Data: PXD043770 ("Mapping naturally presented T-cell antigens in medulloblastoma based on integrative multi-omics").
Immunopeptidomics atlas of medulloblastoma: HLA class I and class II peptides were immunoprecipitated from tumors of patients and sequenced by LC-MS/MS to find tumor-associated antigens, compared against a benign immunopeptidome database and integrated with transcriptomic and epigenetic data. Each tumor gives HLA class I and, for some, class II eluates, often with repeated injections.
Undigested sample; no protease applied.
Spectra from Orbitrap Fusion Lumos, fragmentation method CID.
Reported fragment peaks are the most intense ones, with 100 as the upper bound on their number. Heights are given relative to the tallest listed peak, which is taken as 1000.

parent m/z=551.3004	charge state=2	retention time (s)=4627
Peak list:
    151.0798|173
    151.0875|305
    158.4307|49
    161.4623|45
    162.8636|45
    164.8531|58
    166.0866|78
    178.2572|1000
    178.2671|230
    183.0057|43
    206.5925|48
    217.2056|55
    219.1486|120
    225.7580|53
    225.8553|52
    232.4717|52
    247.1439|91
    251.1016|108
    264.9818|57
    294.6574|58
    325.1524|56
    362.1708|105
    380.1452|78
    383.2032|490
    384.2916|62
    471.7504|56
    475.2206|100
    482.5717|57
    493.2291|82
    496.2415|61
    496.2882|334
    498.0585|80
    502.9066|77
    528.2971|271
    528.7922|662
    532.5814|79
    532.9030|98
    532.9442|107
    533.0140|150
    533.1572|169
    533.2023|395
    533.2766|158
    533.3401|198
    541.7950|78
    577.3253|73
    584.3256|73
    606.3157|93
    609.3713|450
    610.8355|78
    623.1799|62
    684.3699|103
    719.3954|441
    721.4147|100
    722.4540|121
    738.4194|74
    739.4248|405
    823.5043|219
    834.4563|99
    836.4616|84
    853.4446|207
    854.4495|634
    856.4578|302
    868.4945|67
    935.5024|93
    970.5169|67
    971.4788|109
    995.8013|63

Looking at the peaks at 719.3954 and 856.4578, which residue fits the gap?
Delta = 137.0624; match: histidine (H) (residue mass 137.0589).

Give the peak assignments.
y3	383.2032
y4	496.2882
y5	609.3713
y6	722.4540
y7	823.5043
b3	380.1452
b4	493.2291
b5	606.3157
b6	719.3954
b7	856.4578
b4-H2O	475.2206
a2	251.1016

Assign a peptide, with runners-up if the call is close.
DYTILLHNI (prob. 0.99)

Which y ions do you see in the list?
y3, y4, y5, y6 and y7.